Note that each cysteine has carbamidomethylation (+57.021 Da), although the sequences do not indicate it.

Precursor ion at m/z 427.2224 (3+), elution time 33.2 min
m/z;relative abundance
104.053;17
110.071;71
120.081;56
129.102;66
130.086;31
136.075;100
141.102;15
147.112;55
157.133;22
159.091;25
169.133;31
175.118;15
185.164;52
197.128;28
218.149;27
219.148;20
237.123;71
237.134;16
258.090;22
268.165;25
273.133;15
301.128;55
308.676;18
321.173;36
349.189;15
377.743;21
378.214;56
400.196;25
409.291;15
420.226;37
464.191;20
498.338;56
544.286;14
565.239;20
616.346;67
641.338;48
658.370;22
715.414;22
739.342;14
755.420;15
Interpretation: TYYHVPVAMAK
Estimated confidence: 99%
Molecular formula: C60H90N14O15S; Calculated mass: 1278.6431 Da; Precursor mass error: +1.8 ppm; Explained intensity: 61%; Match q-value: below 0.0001; Precursor neutral mass: 1278.645 Da
What each peak is:
m/z 136.075: Imm-Y
m/z 237.123: a2+
m/z 110.071: Imm-H
m/z 616.346: y6+
m/z 129.102: y1-H2O+
m/z 301.128: internal YH
m/z 147.112: y1+
m/z 420.226: y4+
m/z 130.086: y1-NH3+
m/z 169.133: internal VP-CO
m/z 197.128: internal VP
m/z 218.149: y2+
m/z 400.196: internal YHV
m/z 268.165: internal PVA
m/z 715.414: y7+
m/z 464.191: internal YYH
m/z 565.239: b4+
m/z 308.676: y6++
m/z 104.053: Imm-M
m/z 237.134: internal HV
m/z 273.133: internal YH-CO
m/z 349.189: y3+

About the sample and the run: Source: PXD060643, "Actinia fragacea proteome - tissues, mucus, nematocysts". The material is from Actinia fragacea. The protease used was trypsin. The instrument in this experiment was Q Exactive HF.